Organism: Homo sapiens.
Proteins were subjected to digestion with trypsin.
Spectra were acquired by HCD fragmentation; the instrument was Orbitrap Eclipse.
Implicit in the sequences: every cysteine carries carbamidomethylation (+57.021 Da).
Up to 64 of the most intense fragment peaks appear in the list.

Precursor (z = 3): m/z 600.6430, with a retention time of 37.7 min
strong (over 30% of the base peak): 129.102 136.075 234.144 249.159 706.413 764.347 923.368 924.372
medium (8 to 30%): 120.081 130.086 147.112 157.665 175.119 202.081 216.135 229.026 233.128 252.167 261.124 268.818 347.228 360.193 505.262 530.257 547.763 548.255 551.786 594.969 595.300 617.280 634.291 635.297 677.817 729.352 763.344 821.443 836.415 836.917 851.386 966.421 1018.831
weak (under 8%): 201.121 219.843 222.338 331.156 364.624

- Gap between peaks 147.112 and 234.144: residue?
  A difference of 87.032 is observed; it matches serine (S), residue mass 87.032.

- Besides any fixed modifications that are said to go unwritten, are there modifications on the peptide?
  None.

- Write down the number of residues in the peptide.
  17 residues.

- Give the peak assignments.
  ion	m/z
y1 +K	147.11
y2 +S	234.14
y3 +L	347.23
y6 +PYV	706.41
y7 +D	821.44
y16(2+)	836.42
b6	530.26
b7 +S	617.28
b8 +F	764.35
b9 +S	851.39
b11(2+) +KD	547.76
b13(2+) +PY	677.82
y1-18	129.10
y1-17	130.09
y2-18	216.14
b3-18(2+)	120.08
prec-17(3+)	594.97
int. LS	201.12
int. PY-28	233.13
int. PY	261.12
int. PYV	360.19
Imm-Y	136.08
prec-17(3+) isotope	595.30
y16(2+) isotope	836.92

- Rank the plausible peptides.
  KGASGESFSKDPYVLSK (prob. 0.99)